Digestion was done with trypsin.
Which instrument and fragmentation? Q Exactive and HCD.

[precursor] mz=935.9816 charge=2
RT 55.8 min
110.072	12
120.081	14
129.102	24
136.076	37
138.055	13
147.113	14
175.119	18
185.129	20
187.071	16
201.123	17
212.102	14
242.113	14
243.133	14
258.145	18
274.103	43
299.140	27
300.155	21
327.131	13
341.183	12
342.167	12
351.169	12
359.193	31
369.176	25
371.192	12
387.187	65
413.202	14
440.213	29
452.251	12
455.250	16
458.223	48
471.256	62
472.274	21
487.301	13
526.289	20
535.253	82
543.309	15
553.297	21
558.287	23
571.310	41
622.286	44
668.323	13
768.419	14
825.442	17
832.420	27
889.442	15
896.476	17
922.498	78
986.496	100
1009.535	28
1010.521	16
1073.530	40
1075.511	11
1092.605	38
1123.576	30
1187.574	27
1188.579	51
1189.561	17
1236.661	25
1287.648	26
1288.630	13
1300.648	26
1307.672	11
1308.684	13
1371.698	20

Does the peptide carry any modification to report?
Reportable modification: yes; oxidation on M18.

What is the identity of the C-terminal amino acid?
Lysine (K).

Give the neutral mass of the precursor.
It comes to 1869.949 Da, via (m/z − 1.00728) × 2.

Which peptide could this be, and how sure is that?
1. LSGELALNSPGPLSPSGM[Oxidation]K (0.99)

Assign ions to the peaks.
129.102: y1-H2O, 147.113: y1, 201.123: b2, 242.113: SPG internal, 258.145: b3, 274.103: SGE internal, 300.155: GEL internal, 351.169: y3, 359.193: a4, 369.176: b4-H2O, 371.192: GELA internal, 387.187: b4, 452.251: PGPLS internal, 471.256: y5-CH4SO, 535.253: y5, 553.297: b6-H2O, 558.287: y6-CH4SO, 571.310: b6, 622.286: y6, 768.419: y8-CH4SO, 825.442: y9-CH4SO, 832.420: y8, 889.442: y9, 922.498: y10-CH4SO, 986.496: y10, 1009.535: y11-CH4SO, 1073.530: y11, 1123.576: y12-CH4SO, 1187.574: y12, 1236.661: y13-CH4SO, 1300.648: y13, 1371.698: y14

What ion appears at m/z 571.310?
It is b6 at m/z 571.310: the first 6 residues (LSGELA), charge 1+.

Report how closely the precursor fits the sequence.
The theoretical m/z is 935.9826, which gives an error of -1.1 ppm.

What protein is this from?
Transcription factor E2-alpha (TCF3, P15923), residues 126 to 144.